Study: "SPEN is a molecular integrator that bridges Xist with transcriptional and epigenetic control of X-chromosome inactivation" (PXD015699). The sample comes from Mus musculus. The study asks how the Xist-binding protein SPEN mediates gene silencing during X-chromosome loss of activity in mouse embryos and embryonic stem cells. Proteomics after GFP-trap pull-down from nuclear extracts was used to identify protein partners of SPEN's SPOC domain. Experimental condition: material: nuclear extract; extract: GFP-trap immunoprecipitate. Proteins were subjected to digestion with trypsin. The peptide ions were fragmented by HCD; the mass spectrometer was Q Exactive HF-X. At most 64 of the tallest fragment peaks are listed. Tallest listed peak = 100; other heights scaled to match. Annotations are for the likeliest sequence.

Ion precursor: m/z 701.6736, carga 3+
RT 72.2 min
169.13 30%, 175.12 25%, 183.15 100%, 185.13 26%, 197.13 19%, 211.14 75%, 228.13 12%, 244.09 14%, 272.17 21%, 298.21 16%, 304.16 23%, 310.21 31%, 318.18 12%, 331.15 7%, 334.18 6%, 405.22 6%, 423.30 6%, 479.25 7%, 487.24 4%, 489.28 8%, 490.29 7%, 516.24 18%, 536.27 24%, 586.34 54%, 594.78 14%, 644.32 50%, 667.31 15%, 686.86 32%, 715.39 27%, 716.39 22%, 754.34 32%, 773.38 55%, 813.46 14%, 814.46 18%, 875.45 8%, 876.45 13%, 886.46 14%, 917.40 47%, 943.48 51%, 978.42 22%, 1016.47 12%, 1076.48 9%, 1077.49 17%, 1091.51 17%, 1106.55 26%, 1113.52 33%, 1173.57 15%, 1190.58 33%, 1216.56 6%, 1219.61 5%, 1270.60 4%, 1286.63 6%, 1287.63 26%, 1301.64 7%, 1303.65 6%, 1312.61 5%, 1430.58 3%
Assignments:
479.25  y5+
536.27  y6+ +G
667.31  y7+ +M
754.34  y8+ +S
917.40  y9+ +Y
1016.47  y10+ +V
1113.52  y11+ +P
Best hit: VGSTDAGIAFAPVYSMGTSSGK
Estimated confidence: 0.90
Modifications: none
Chemical formula: C91H143N23O32S
Theoretical neutral mass: 2101.9990 Da
Precursor error: -0.0 ppm
Matched intensity: 14%
Bond coverage: 7 of 21
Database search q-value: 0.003
Taxon: Mus musculus
Order not fixed by the main ion series: V1-A11, T18-K22
Another precursor seems to contribute: LALYGLGSIPDER, 2+, precursor 702.38. Ions: y1+ 175.12, b2+ 185.13, b3+ 298.21, y2+ 304.16, y4+ 516.24, y7+ 773.38, y8+ 886.46, y9+ 943.48, y10+ 1106.55